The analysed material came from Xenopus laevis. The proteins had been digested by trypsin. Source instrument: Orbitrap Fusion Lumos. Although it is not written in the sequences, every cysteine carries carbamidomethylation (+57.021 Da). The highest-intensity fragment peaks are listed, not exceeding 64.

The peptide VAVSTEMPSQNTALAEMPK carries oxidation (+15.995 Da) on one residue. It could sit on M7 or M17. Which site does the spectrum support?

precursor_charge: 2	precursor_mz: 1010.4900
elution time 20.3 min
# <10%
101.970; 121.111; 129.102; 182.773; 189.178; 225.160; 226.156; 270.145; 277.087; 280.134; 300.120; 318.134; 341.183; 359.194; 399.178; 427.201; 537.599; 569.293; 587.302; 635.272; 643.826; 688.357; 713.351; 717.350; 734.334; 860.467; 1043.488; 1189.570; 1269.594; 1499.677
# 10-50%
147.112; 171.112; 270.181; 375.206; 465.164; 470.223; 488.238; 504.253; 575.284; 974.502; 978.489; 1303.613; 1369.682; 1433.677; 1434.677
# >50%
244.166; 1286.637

Judged by y3+ at 375.206, y5+ at 575.284 and y12+ at 1286.637, the fit is to M7 and not to M17. It sits on M7: VAVSTEM(ox)PSQNTALAEMPK.

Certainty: 0.99
Peak labels:
129.10	y1-H2O+
147.11	y1+
171.11	b2+
226.16	y2-H2O+
244.17	y2+
270.18	b3+
277.09	int EM(ox)
359.19	int AVST
375.21	y3+
465.16	int STEM(ox)
504.25	y4+
569.29	b6-H2O+
575.28	y5+
587.30	b6+
643.83	y12++
688.36	y6+
717.35	y13++
734.33	b7+
860.47	y8+
974.50	y9+
978.49	parent-CH4SO++
1189.57	y11+
1269.59	y12-NH3+
1286.64	y12+
1369.68	y13-CH4SO+
1433.68	y13+
1434.68	y13+ isotope
1499.68	b15-NH3+